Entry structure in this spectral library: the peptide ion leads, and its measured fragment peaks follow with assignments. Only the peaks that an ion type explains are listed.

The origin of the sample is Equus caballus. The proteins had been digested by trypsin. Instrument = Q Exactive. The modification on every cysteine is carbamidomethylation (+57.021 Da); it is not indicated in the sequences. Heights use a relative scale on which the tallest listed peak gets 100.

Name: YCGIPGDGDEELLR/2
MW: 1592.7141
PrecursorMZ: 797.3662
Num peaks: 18
133.044 5 imm(C(cam))
136.076 65 imm(Y)
143.118 9 GI-CO internal
171.113 17 GI internal
175.119 27 y1
218.060 8 CG internal
296.107 8 a2
324.101 41 b2
331.143 8 CGI internal
381.123 76 b3
401.288 5 y3
530.331 7 y4
659.374 18 y5
831.421 25 y7
1003.467 7 y9
1083.503 5 y10-NH3
1100.523 100 y10
1270.630 9 y12
How sure: almost certain, 99%